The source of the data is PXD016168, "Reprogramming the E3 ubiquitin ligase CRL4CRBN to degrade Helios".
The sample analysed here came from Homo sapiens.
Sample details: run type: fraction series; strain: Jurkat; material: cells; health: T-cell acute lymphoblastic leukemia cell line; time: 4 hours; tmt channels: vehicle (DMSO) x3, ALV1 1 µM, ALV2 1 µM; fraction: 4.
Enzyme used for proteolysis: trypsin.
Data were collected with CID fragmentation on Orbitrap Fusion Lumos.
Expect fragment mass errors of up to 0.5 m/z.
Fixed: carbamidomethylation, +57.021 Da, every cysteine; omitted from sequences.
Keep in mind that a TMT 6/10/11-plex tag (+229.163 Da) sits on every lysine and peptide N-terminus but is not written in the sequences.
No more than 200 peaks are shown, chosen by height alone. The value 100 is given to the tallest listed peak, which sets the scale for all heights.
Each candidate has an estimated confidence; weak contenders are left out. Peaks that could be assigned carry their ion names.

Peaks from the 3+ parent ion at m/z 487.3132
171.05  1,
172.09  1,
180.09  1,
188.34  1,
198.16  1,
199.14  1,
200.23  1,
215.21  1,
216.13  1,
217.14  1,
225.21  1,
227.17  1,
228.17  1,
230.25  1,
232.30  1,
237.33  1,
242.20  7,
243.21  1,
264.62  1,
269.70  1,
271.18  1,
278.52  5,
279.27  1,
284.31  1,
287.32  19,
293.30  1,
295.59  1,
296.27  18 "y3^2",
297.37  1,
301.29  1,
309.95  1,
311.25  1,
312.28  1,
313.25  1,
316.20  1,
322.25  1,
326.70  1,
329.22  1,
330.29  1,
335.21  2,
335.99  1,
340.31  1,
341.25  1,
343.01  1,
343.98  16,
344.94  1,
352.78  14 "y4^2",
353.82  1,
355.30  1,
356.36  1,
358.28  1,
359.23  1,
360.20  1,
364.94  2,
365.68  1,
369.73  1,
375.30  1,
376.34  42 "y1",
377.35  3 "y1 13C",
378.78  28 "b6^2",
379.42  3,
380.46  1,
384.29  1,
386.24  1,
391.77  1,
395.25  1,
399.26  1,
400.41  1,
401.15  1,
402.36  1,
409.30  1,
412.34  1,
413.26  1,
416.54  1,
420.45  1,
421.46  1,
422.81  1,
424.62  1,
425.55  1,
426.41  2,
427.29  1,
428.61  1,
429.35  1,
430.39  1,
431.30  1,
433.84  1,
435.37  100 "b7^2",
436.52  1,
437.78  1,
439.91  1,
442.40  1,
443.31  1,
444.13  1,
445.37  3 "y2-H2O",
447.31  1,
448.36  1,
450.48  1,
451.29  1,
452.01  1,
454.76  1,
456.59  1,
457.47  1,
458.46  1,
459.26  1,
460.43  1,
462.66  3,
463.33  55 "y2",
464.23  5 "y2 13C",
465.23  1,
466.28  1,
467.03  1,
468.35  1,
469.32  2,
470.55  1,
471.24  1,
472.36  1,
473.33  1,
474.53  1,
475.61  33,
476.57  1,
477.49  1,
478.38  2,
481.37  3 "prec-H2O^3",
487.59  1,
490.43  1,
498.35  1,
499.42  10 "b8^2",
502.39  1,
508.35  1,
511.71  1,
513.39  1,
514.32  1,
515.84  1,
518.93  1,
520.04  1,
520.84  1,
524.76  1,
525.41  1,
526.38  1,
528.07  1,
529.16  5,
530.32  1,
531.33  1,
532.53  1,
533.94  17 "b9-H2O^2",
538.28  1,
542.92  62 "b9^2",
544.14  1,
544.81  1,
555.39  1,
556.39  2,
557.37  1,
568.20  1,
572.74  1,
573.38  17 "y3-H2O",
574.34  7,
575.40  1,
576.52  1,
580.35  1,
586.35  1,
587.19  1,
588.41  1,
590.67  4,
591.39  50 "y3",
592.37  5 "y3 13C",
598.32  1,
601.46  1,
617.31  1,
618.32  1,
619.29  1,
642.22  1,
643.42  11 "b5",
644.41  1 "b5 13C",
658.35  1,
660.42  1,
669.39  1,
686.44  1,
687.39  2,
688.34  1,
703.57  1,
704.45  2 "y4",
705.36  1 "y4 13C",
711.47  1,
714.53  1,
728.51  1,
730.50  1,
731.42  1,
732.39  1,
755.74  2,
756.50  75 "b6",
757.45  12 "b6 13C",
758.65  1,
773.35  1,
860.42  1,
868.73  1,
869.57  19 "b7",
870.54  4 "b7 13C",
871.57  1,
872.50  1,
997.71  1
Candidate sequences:
* SLVGGLLQSK - confident, 99%
PTMs: only the fixed ones; Chemical formula: C60[13C]8H120N14[15N]2O18; Calculated monoisotopic mass: 1458.9176 Da; Precursor error: +0.1 ppm; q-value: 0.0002; Protein's organism: Homo sapiens; Precursor neutral mass: 1458.918 Da; Residues whose order the peaks leave open: S1-G5